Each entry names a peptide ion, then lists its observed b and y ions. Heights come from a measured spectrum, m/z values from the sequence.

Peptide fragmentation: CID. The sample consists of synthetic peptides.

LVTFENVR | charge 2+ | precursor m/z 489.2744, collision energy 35
213.16 : 23 <b2>
314.21 : 6 <b3>
383.20 : 16 <y6(2+)>
388.23 : 3 <y3>
432.73 : 2 <y7(2+)>
461.28 : 2 <b4>
517.27 : 9 <y4>
590.32 : 2 <b5>
664.34 : 13 <y5>
765.39 : 100 <y6>
803.43 : 1 <b7>
864.46 : 1 <y7>

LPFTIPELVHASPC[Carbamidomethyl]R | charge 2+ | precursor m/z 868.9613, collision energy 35
413.70 : 1 <y7(2+)>
432.20 : 4 <y3>
459.26 : 6 <b4>
519.23 : 6 <y4>
572.34 : 10 <b5>
583.29 : 8 <y10(2+)>
590.27 : 5 <y5>
639.83 : 2 <y11(2+)>
690.36 : 5 <y12(2+)>
727.33 : 11 <y6>
763.89 : 8 <y13(2+)>
812.42 : 10 <y14(2+)>
826.40 : 5 <y7>
939.48 : 3 <y8>
1010.59 : 2 <b9>
1068.53 : 2 <y9>
1147.65 : 4 <b10>
1165.58 : 100 <y10>
1218.69 : 5 <b11>
1278.66 : 4 <y11>
1305.72 : 4 <b12>
1379.71 : 3 <y12>
1526.78 : 2 <y13>

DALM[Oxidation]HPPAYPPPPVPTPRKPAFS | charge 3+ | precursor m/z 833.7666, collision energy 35
401.73 : 1 <y7(2+)>
447.19 : 1 <b4>
500.78 : 11 <y9(2+)>
506.73 : 4 <b9(2+)>
549.30 : 1 <y5>
555.26 : 14 <b10(2+)>
584.25 : 9 <b5>
598.84 : 3 <y11(2+)>
603.78 : 14 <b11(2+)>
647.37 : 16 <y12(2+)>
652.31 : 9 <b12(2+)>
681.30 : 2 <b6>
695.90 : 25 <y13(2+)>
700.84 : 5 <b13(2+)>
705.40 : 2 <y6>
744.42 : 100 <y14(2+)>
750.37 : 5 <b14(2+)>
778.36 : 3 <b7>
802.46 : 5 <y7>
825.95 : 4 <y15(2+)>
849.39 : 4 <b8>
897.95 : 3 <b17(2+)>
910.00 : 3 <y17(2+)>
958.53 : 44 <y18(2+)>
1000.56 : 33 <y9>
1012.46 : 56 <b9>
1027.05 : 7 <y19(2+)>
1040.05 : 3 <b19(2+)>
1099.63 : 3 <y10>
1100.57 : 2 <y20(2+)>
1109.51 : 7 <b10>
1196.68 : 15 <y11>
1197.62 : 9 <b22(2+)>
1206.56 : 2 <b11>
1293.73 : 12 <y12>
1390.78 : 5 <y13>
1499.74 : 3 <b14>

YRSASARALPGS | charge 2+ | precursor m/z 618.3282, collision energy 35
260.12 : 46 <y3>
318.66 : 3 <b6(2+)>
320.17 : 21 <b2>
373.21 : 6 <y4>
396.71 : 46 <b7(2+)>
407.20 : 6 <b3>
415.23 : 4 <y9(2+)>
432.23 : 22 <b8(2+)>
444.25 : 4 <y5>
458.75 : 4 <y10(2+)>
478.24 : 8 <b4>
488.77 : 83 <b9(2+)>
537.30 : 25 <b10(2+)>
565.27 : 100 <b5>
600.35 : 93 <y6>
636.31 : 7 <b6>
671.38 : 7 <y7>
758.42 : 17 <y8>
792.41 : 6 <b7>
829.45 : 24 <y9>
863.45 : 3 <b8>
916.48 : 97 <y10>
976.53 : 3 <b9>
1130.61 : 3 <b11>

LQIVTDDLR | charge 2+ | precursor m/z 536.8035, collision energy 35
175.12 : 1 <y1>
242.15 : 49 <b2>
288.20 : 13 <y2>
355.23 : 22 <b3>
359.69 : 5 <y6(2+)>
403.23 : 3 <y3>
416.23 : 3 <y7(2+)>
454.30 : 13 <b4>
480.26 : 6 <y8(2+)>
518.26 : 10 <y4>
555.35 : 3 <b5>
619.30 : 25 <y5>
670.38 : 3 <b6>
718.37 : 48 <y6>
785.40 : 9 <b7>
831.46 : 100 <y7>
898.49 : 2 <b8>

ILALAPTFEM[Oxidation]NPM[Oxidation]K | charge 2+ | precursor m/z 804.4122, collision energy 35
298.21 : 7 <b3>
391.20 : 2 <y3>
411.30 : 4 <b4>
482.33 : 18 <b5>
505.24 : 2 <y4>
563.75 : 9 <y9(2+)>
599.27 : 4 <y10(2+)>
652.28 : 2 <y5>
655.81 : 4 <y11(2+)>
691.33 : 9 <y12(2+)>
781.32 : 5 <y6>
827.50 : 2 <b8>
928.39 : 2 <y7>
956.55 : 1 <b9>
1029.44 : 3 <y8>
1103.58 : 1 <b10>
1126.49 : 100 <y9>
1197.53 : 16 <y10>
1217.62 : 2 <b11>
1310.61 : 1 <y11>
1381.65 : 1 <y12>

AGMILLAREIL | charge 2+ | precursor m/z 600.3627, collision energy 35
245.19 : 3 <y2>
260.11 : 1 <b3>
373.19 : 4 <b4>
374.23 : 4 <y3>
413.75 : 1 <b8(2+)>
470.81 : 3 <y8(2+)>
478.27 : 38 <b9(2+)>
486.27 : 12 <b5>
530.33 : 9 <y4>
534.82 : 100 <b10(2+)>
536.33 : 4 <y9(2+)>
564.84 : 1 <y10(2+)>
670.40 : 9 <b7>
714.45 : 9 <y6>
826.50 : 9 <b8>
827.53 : 12 <y7>
955.54 : 57 <b9>
1068.62 : 9 <b10>

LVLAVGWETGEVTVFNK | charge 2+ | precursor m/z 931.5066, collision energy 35
326.24 : 3 <b3>
397.28 : 17 <b4>
408.22 : 49 <y3>
496.35 : 15 <b5>
497.76 : 5 <y9(2+)>
507.29 : 22 <y4>
553.37 : 10 <b6>
562.29 : 2 <y10(2+)>
608.34 : 42 <y5>
655.32 : 3 <y11(2+)>
683.84 : 3 <y12(2+)>
707.41 : 19 <y6>
733.37 : 6 <y13(2+)>
739.45 : 25 <b7>
768.89 : 8 <y14(2+)>
825.43 : 30 <y15(2+)>
836.45 : 20 <y7>
868.49 : 24 <b8>
874.96 : 9 <y16(2+)>
893.47 : 51 <y8>
969.54 : 21 <b9>
994.52 : 46 <y9>
1026.56 : 7 <b10>
1123.56 : 55 <y10>
1155.60 : 20 <b11>
1254.67 : 42 <b12>
1309.64 : 34 <y11>
1355.72 : 18 <b13>
1366.66 : 100 <y12>
1454.79 : 26 <b14>
1465.73 : 19 <y13>
1536.77 : 5 <y14>
1601.86 : 11 <b15>
1649.85 : 1 <y15>
1715.90 : 3 <b16>

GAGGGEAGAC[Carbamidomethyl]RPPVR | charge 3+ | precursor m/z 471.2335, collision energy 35
186.09 : 1 <b3>
243.11 : 2 <b4>
300.13 : 1 <b5>
392.72 : 2 <y6(2+)>
429.17 : 38 <b6>
456.75 : 12 <y8(2+)>
492.26 : 17 <y9(2+)>
500.21 : 2 <b7>
557.23 : 7 <b8>
585.30 : 14 <y11(2+)>
613.81 : 12 <y12(2+)>
642.32 : 100 <y13(2+)>

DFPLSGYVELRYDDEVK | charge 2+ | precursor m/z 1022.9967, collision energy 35
360.16 : 2 <b3>
375.22 : 6 <y3>
473.24 : 2 <b4>
490.25 : 9 <y4>
605.28 : 2 <y5>
617.29 : 1 <b6>
714.85 : 1 <y11(2+)>
743.36 : 2 <y12(2+)>
768.34 : 4 <y6>
778.38 : 2 <b13(2+)>
780.36 : 2 <b7>
786.88 : 5 <y13(2+)>
835.89 : 1 <b14(2+)>
843.42 : 4 <y14(2+)>
879.42 : 5 <b8>
891.95 : 31 <y15(2+)>
900.41 : 3 <b15(2+)>
924.44 : 5 <y7>
949.94 : 5 <b16(2+)>
965.48 : 100 <y16(2+)>
1008.47 : 3 <b9>
1037.53 : 6 <y8>
1121.55 : 1 <b10>
1166.57 : 8 <y9>
1265.64 : 6 <y10>
1277.65 : 4 <b11>
1428.70 : 3 <y11>
1440.72 : 5 <b12>
1485.72 : 8 <y12>
1555.74 : 15 <b13>
1572.75 : 7 <y13>
1670.77 : 12 <b14>
1685.84 : 2 <y14>
1782.89 : 1 <y15>
1799.81 : 7 <b15>
1898.88 : 6 <b16>